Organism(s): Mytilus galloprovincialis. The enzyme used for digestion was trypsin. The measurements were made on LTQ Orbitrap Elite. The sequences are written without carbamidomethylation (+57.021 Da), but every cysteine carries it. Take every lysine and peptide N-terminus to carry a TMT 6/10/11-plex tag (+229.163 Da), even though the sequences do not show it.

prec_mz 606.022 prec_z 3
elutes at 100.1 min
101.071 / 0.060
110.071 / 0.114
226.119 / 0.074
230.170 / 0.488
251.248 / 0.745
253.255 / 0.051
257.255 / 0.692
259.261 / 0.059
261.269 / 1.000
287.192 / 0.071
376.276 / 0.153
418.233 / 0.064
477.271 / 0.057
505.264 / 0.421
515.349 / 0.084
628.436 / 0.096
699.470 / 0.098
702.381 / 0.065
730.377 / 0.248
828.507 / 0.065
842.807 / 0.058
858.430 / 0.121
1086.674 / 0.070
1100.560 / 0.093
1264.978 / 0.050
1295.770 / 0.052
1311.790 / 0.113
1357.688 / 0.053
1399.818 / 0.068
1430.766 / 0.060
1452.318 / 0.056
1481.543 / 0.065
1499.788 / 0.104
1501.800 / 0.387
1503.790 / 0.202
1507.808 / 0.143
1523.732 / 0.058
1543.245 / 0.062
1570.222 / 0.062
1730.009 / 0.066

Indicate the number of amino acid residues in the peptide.
12 residues.

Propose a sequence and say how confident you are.
GMSPQQLEAIRK - 99%

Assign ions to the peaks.
m/z 101.071: imm(Q)
m/z 230.170: whole tag
m/z 287.192: b1
m/z 376.276: y1
m/z 418.233: b2
m/z 477.271: a3
m/z 505.264: b3
m/z 515.349: y2-17
m/z 628.436: y3-17
m/z 699.470: y4-17
m/z 702.381: a5
m/z 730.377: b5
m/z 828.507: y5-17
m/z 858.430: b6
m/z 1086.674: y7
m/z 1100.560: b8
m/z 1311.790: y9